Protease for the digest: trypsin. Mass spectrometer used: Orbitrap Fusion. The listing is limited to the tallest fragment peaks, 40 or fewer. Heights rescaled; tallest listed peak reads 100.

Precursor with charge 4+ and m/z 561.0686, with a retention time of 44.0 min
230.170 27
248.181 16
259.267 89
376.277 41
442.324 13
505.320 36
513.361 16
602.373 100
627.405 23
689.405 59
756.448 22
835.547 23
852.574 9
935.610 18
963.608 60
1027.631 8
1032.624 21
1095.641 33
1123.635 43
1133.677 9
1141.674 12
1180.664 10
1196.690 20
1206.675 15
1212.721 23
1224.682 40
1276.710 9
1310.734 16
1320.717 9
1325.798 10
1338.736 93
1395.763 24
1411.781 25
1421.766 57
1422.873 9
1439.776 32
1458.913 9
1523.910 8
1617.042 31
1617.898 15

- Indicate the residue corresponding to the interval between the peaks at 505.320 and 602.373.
  Gap 97.053: proline (P), residue mass 97.053.

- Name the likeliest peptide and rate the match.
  {"(+229.16)-K(+229.16)FTQC(+57.02)TNTISPEK(+229.16)": "99%"}

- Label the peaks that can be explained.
  y_1 376.28 | y_2 505.32 | y_3 602.37 | y_4 689.41 | b_3 835.55 | b_4 963.61 | b_5 1123.64 | b_6 1224.68 | b_7 1338.74 | b_8 1439.78 | b_6-H2O 1206.68 | b_7-H2O 1320.72 | b_8-H2O 1421.77 | a_4 935.61 | a_5 1095.64 | a_6 1196.69 | a_7 1310.73 | a_8 1411.78 | cleaved tag 230.17

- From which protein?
  Spore coat protein E (cotE, P14016), residues 18 to 30.